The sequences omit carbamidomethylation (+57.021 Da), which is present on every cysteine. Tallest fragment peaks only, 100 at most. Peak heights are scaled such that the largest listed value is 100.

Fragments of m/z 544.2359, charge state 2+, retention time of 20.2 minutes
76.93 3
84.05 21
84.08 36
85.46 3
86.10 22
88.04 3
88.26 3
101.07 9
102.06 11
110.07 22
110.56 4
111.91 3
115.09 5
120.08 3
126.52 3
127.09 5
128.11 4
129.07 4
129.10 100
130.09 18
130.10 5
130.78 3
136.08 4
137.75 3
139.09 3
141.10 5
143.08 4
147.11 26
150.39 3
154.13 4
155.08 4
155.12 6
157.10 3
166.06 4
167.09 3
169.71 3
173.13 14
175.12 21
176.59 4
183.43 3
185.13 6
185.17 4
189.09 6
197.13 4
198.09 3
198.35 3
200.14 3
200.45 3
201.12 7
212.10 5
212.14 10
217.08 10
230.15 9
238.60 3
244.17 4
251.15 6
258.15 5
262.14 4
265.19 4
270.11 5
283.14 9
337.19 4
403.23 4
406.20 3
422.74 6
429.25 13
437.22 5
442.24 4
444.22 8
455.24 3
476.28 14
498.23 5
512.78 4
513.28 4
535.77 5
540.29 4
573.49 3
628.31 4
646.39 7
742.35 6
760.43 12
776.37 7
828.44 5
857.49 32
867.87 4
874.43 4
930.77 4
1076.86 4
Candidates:
- SEESDHVER (0.60)
Precursor neutral mass: 1086.457 Da
Interpreted peaks: [(84.05, "imm(E-H2O)"), (88.04, "imm(D)"), (102.06, "imm(E)"), (110.07, "imm(H)"), (175.12, "y1"), (189.09, "a2"), (217.08, "b2"), (403.23, "y3"), (540.29, "y4"), (742.35, "y6")]

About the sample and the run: Sample: Sparus aurata. The protease used was trypsin. Instrument | Q Exactive.